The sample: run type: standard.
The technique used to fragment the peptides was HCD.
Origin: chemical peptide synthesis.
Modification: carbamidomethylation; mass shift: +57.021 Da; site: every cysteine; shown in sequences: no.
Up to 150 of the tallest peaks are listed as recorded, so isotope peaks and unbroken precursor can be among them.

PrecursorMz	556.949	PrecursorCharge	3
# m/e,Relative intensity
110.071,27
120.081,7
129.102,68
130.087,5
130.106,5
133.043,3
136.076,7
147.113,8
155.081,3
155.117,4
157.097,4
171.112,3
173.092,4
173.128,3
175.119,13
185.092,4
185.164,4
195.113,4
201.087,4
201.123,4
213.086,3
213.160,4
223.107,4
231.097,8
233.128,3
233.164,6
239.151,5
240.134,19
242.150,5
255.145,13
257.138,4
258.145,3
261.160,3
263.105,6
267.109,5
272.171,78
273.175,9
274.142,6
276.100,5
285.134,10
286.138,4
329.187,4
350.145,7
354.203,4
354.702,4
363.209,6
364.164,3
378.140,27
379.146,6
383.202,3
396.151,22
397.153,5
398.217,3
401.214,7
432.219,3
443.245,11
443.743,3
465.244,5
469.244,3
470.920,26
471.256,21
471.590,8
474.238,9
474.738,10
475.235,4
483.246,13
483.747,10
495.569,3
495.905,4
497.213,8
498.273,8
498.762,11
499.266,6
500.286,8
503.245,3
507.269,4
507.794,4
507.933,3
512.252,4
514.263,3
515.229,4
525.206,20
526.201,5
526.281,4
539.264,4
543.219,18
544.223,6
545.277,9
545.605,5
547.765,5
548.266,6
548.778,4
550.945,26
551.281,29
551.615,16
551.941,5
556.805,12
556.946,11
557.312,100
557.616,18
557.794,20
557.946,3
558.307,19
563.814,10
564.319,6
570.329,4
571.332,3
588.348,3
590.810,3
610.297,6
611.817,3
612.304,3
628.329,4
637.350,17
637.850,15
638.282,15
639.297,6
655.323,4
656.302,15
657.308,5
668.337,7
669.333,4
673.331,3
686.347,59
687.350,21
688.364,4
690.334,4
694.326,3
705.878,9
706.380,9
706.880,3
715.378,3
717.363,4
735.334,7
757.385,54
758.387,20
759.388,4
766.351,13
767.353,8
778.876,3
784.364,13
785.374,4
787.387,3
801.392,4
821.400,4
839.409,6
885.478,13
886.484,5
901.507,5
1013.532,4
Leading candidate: EEHFIQKAEGVEPR
Confidence: 99%
Share of listed intensity explained: 64%; Backbone bonds with an ion: 11 of 13
Interpreted peaks: y2 272.171, internal GV-CO 129.102, y6 686.347, y7 757.385, precursor-H2O+++ iso1 551.281, b3-H2O 378.140, immonium H 110.071, y12+++ 470.920, precursor-H2O+++ 550.945, b3 396.151, y6 iso1 687.350, y12+++ iso1 471.256, y7 iso1 758.387, b4-H2O 525.206, b4 543.219, y11++ 637.350, precursor-H2O+++ iso2 551.615, b5 656.302, y11++ iso1 637.850, b6-H2O 766.351, b8-H2O++ 483.246, b6 784.364, y1 175.119, y8 885.478, y2-NH3 255.145, precursor+++ 556.946, y9-NH3++ 498.762, y8++ 443.245, internal HF 285.134, y10++ 563.814, b8-H2O++ iso1 483.747, y2 iso1 273.175, y12++ iso1 706.380, y12++ 705.878, b6-H2O iso1 767.353, y12+++ iso2 471.590, y4 500.286, a2 231.097, y3 401.214, immonium F 120.081, y6-H2O 668.337, y9-NH3++ iso1 499.266, internal FI-CO 233.164, b4 iso1 544.223, b3-H2O iso1 379.146, y10++ iso1 564.319, b9-H2O++ iso1 548.266, b4-H2O++ 263.105, internal IQ 242.150, b5 iso1 657.308, b9-H2O++ 547.765, internal EH 267.109, y8 iso1 886.484, internal GV-CO iso1 130.106, b3 iso1 397.153, b12-H2O++ 690.334, internal AE-CO 173.092, internal AE 201.087, internal EGV 286.138, internal HF-CO 257.138, y9 1013.532, y9++ 507.269, y7 iso2 759.388, b6 iso1 785.374, a4 515.229, internal HFIQ 526.281, internal GV 157.097, internal HFI 398.217, y8++ iso1 443.743, y12++ iso2 706.880, y3-H2O 383.202, internal FI 261.160